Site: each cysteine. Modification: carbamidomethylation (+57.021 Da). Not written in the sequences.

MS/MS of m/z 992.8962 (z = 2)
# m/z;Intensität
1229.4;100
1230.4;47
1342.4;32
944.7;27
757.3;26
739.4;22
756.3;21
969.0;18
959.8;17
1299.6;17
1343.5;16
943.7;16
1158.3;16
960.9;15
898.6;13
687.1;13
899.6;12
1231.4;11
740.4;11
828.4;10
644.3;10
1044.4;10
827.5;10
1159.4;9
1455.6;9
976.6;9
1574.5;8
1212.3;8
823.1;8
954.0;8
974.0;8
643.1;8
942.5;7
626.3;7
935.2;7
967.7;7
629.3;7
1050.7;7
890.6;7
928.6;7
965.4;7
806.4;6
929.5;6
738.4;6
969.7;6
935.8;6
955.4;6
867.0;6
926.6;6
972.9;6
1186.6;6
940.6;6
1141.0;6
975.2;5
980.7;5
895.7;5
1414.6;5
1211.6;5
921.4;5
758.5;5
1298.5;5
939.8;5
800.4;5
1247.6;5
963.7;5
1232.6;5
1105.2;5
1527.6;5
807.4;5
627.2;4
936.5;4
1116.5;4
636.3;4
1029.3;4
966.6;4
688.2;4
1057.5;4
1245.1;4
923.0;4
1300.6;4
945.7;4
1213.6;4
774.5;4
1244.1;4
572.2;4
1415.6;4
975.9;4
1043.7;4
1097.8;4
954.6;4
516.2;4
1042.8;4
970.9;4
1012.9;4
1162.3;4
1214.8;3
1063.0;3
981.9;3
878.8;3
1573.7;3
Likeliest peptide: QNSEALIANDELDCS[+79.9663]PE
ID confidence: very high
Other contenders: none found
PTMs: phosphorylation on S15 | Matched intensity: 39% | Bonds covered: 8 of 16 | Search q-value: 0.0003 | Protein match: Solute carrier family 7 member 14 (Slc7a14, Q8BXR1) | Precursor neutral mass: 1983.778 Da
Fragment annotation: 572.2 (y4); 687.1 (y5); 1044.4 (y8); 1158.3 (y9); 1229.4 (y10); 1342.4 (y11); 1455.6 (y12); 756.3 (b7); 827.5 (b8); 1298.5 (b12); 1573.7 (b14); 1212.3 (y10-NH3); 626.3 (b6-NH3); 738.4 (b7-H2O); 739.4 (b7-NH3); 688.2 (y5 iso1); 740.4 (b7-NH3 iso1); 1159.4 (y9 iso1); 1230.4 (y10 iso1); 1343.5 (y11 iso1)

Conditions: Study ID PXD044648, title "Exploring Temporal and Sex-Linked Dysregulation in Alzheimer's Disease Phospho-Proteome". Species of origin: Mus musculus. Conditions of this sample: material: hippocampus; time: 9 months of age; extract: TiO2-enriched phosphopeptides. The protease used was trypsin. Instrument used: LTQ Orbitrap Elite. Fragmentation used: CID. The fragment scans are low resolution (about ±0.5 m/z).